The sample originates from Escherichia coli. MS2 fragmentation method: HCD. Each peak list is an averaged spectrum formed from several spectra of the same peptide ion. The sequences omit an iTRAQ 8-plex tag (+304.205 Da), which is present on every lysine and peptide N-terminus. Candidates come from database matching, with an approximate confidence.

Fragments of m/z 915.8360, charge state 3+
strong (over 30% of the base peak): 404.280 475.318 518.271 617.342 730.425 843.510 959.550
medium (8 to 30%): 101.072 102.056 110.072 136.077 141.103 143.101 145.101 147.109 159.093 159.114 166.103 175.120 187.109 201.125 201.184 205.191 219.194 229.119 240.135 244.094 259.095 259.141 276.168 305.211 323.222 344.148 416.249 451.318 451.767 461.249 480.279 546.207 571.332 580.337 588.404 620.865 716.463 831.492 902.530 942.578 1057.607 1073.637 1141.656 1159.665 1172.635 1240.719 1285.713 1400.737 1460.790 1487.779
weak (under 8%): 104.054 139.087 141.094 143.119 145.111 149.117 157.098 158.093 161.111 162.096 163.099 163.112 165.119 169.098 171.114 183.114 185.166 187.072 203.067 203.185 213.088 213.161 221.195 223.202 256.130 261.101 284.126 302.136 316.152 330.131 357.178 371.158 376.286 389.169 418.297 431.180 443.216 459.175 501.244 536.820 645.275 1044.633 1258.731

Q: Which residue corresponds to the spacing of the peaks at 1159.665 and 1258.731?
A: The two peaks differ by 99.066; this matches valine (V), residue mass 99.068.

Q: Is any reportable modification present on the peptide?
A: No.

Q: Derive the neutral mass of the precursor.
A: 2744.486 Da. Working: subtract the proton mass 1.00728 from the m/z, then multiply by 3.

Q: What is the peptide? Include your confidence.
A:
#1 VALQDAGLSVSDIDDVILVGGQTR (high, 99%)

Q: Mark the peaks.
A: 101.072 immonium Q, 143.119 int GL-CO, 157.098 int VG, 158.093 y1-NH3, 159.114 int SV-CO, 169.098 int SV-H2O, 171.114 int GL, 175.120 y1, 183.114 int LS-H2O, 185.166 int VI-CO, 187.072 int DA, 187.109 int SV, 201.125 int LS, 203.067 int SD, 213.161 int VI, 229.119 int DI, 244.094 int QD, 259.141 y2-NH3, 276.168 y2, 284.126 int VSD-H2O, 302.136 int VSD, 305.211 intact tag, 316.152 int SDI, 330.131 int DDV, 344.148 int DID, 357.178 int LQD, 376.286 a1, 389.169 int SVSD, 404.280 b1, 431.180 int SDID, 443.216 int IDDV, 459.175 int DIDD, 461.249 y4, 475.318 b2, 501.244 y5-NH3, 518.271 y5, 588.404 b3, 617.342 y6, 716.463 b4, 730.425 y7, 831.492 b5, 843.510 y8, 902.530 b6, 942.578 y9, 959.550 b7, 1057.607 y10, 1141.656 b9-H2O, 1159.665 b9, 1172.635 y11, 1240.719 b10-H2O, 1258.731 b10, 1285.713 y12, 1400.737 y13, 1460.790 b12, 1487.779 y14